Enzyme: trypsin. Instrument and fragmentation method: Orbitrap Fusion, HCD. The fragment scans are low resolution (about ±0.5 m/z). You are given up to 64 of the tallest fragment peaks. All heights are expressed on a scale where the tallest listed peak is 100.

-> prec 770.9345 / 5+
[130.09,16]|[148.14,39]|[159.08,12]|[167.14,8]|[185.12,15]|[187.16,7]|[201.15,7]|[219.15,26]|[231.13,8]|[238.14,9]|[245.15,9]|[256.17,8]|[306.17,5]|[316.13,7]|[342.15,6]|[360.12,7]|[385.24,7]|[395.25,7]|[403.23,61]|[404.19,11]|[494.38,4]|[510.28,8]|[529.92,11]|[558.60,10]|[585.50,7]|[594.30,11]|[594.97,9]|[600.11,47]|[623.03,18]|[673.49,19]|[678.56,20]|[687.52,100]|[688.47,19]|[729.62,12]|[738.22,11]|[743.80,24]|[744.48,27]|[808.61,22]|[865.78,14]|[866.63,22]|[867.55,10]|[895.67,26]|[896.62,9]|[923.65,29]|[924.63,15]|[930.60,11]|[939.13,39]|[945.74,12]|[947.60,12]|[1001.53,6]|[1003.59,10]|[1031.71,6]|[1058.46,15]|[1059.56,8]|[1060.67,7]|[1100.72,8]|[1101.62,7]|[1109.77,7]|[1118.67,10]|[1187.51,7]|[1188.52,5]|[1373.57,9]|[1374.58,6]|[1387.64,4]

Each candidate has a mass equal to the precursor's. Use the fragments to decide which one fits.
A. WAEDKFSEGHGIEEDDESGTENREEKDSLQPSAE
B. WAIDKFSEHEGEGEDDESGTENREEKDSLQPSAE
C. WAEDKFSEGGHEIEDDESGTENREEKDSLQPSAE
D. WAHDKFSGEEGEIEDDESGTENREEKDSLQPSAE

WAHDKFSGEEGEIEDDESGTENREEKDSLQPSAE, labeled D. Matched b and y ions: 22 for A, 19 for B, 21 for C and 24 for D.

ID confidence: 0.99
Annotated peaks: {"y1-18": 130.09, "y1": 148.14, "immonium W": 159.08, "y2-18": 201.15, "y2": 219.15, "y3": 306.17, "y4-18": 385.24, "b3": 395.25, "y4": 403.23, "y4+i": 404.19, "b4": 510.28, "b9^2": 529.92, "b10^2": 594.30, "b11^2": 623.03, "b12^2": 687.52, "b13^2": 743.80, "b14^2": 808.61, "b15^2": 865.78, "y16^2": 895.67, "b16^2": 923.65, "y17^2": 939.13, "y18^2": 1003.59, "b18^2": 1031.71, "b9": 1058.46, "b9+i": 1059.56, "y20^2": 1118.67, "b10": 1187.51, "b10+i": 1188.52, "b12": 1373.57}